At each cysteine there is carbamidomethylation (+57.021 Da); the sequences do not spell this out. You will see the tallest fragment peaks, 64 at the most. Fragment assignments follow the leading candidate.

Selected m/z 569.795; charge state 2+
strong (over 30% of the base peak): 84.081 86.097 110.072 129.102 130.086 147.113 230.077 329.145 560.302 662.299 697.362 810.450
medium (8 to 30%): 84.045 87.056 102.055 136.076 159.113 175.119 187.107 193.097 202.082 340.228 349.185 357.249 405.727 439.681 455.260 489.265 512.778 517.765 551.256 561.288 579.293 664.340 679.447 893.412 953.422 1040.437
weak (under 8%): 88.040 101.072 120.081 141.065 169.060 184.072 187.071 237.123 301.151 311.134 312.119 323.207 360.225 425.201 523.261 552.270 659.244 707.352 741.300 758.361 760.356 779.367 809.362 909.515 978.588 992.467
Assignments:
- y1 +K, 147.113
- y3 +NV, 360.225
- y4 +E, 489.265
- y5 +A, 560.302
- y6 +H, 697.362
- y6++, 349.185
- y7 +L, 810.450
- y7++, 405.727
- y8 +V, 909.515
- y8++, 455.260
- y9++ +D, 512.778
- b2 +ND, 230.077
- b3 +V, 329.145
- b5 +LH, 579.293
- b7 +AE, 779.367
- b8 +N, 893.412
- y1-H2O, 129.102
- y1-NH3, 130.086
- b3-H2O, 311.134
- b3-NH3, 312.119
- b4-NH3, 425.201
- a1, 87.056
- a2, 202.082
- a3, 301.151
- p-NH3++, 561.288
- Imm-E-H2O, 84.045
- Imm-K-NH3, 84.081
- Imm-L/I, 86.097
- Imm-D, 88.040
- Imm-E, 102.055
- Imm-H, 110.072
First choice: NDVLHAENVK
Confidence: firm, 99%
Molecular formula: C48H79N15O17; Bond coverage: 9 of 9; From protein: Radixin (RDX, P35241); Position in protein: 547-556; Protein's organism: Homo sapiens

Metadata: The sample originates from Homo sapiens. Sample conditions: run type: fraction series; strain: Hep3B; material: cells; health: hepatocellular carcinoma; method: Q Exactive, data-dependent LC-MS/MS; fraction: fraction 17. Fragmentation = HCD.